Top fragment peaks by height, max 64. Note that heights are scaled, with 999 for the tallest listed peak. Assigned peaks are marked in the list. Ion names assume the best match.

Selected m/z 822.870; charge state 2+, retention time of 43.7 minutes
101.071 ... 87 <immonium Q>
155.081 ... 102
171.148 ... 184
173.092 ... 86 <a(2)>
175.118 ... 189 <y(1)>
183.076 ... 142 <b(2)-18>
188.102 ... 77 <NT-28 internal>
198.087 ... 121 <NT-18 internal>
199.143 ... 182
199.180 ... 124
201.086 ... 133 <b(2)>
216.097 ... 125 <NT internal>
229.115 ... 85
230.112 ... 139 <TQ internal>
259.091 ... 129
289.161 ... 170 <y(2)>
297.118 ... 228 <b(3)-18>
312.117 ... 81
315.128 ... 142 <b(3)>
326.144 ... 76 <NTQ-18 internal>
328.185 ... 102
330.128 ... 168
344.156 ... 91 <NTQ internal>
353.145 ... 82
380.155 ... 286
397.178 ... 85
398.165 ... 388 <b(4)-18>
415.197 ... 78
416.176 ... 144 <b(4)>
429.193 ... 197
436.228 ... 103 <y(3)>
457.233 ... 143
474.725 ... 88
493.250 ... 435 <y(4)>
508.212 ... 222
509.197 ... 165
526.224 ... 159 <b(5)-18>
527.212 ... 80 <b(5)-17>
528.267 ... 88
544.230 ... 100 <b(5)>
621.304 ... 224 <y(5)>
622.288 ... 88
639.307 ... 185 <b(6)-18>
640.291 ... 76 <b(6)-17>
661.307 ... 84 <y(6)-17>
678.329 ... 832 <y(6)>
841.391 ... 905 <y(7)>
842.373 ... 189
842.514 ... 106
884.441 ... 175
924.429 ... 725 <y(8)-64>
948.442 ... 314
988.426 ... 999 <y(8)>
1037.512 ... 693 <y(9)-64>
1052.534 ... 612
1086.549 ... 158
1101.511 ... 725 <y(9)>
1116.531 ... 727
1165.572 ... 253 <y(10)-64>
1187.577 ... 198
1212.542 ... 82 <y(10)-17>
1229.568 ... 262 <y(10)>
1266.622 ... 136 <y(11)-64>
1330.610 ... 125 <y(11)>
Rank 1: EANTQIM(ox)YGQGFNR [highly likely]
PTMs: oxidation on M7 | Chemical formula: C69H105N21O24S | Share of listed intensity explained: 65% | Bonds covered: 12 of 13 | Protein: Protein RecA (recA, P45383) | Precursor neutral mass: 1643.725 Da | Order taken from the database: E1-A2

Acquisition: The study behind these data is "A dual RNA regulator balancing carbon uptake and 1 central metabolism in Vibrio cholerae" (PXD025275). Source species: Vibrio cholerae O1 biovar El Tor str. N16961. Co-immunoprecipitation proteomics to identify proteins binding the small protein VcdP in Vibrio cholerae. Wild-type cells carrying an empty vector control or a SPA-tagged VcdP over-expression plasmid were pulled down with anti-FLAG antibody, in three replicates each. Conditions of this sample: material: cell lysate immunoprecipitate; genotype: wild type with SPA-tagged vcdP over-expression plasmid; treatment: anti-FLAG pull-down; medium: LB; time: mid-log phase. The sample was digested using trypsin. Instrument and fragmentation method: Q Exactive Plus, HCD.